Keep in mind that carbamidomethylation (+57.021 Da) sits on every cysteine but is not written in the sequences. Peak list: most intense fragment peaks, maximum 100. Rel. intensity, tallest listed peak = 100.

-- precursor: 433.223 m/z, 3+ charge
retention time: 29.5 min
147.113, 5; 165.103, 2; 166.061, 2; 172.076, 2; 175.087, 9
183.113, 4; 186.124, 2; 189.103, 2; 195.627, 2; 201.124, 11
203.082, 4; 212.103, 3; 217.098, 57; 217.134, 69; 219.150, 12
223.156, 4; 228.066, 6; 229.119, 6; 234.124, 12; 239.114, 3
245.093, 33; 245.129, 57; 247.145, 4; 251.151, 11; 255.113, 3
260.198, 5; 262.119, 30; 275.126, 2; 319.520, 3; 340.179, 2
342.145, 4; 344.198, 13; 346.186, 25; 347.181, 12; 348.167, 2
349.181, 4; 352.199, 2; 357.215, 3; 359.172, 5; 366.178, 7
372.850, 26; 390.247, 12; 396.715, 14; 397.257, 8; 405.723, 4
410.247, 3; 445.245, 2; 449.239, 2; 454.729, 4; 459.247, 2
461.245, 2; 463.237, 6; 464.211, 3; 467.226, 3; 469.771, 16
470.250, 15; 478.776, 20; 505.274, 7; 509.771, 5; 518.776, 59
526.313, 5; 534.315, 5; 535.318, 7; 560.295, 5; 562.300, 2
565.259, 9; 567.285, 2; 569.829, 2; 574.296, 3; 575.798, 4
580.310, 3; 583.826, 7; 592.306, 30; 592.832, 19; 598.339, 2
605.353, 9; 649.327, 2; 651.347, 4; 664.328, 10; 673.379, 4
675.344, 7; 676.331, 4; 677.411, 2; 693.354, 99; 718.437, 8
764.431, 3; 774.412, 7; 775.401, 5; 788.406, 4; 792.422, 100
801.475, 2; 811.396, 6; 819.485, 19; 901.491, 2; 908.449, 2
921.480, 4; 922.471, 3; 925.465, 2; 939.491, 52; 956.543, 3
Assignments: y7 (792.42) | y6 (693.35) | int PF-CO (217.13) | y9++ (518.78) | int PF (245.13) | y8 (939.49) | b2-NH3 (245.09) | b2 (262.12) | y5 (592.31) | y9+++ (346.19) | y8++ (470.25) | y7++ (396.72) | int PFV (344.20) | a2 (234.12) | y6++ (347.18) | int FV-CO (219.15) | y3 (390.25) | int VT (201.12) | y7-H2O (774.41) | y4 (505.27) | y6-H2O (675.34) | y1 (147.11) | y9-H2O++ (509.77) | b3 (359.17) | y7-NH3 (775.40) | int VT-H2O (183.11) | b3-NH3 (342.15) | y6-NH3 (676.33) | y8-H2O (921.48) | int FV (247.15) | y10++ (575.80) | y8-NH3 (922.47) | int NP (212.10) | y5-H2O (574.30) | int PFVT (445.25) | y10-NH3++ (567.29) | y8-H2O++ (461.25) | p++ (649.33) | y3++ (195.63)
Peptide matches:
  FNPFVTSDRSK (confidence 0.99)
Modified residues: none
Formula: C58H88N16O18
Intensity explained: 66%
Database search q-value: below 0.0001
Observed mass: 1296.647 Da
Probable co-eluting peptide: LDIHTLAHHLK, charge 3, m/z 433.25; its peaks: b2 (229.12) | y2 (260.20) | y3 (397.26) | y4 (534.32) | b5 (580.31) | y5 (605.35) | y6 (718.44) | b7 (764.43) | y7 (819.49) | b8 (901.49) | y8 (956.54)

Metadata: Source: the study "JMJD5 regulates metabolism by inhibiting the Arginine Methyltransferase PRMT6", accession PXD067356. Organisms in this study: Homo sapiens and Mus musculus. Sample conditions: genotype: JMJD5 wild type. Peptides were generated by digestion with trypsin. The peptide ions were fragmented by HCD; the mass spectrometer was Orbitrap Fusion Lumos.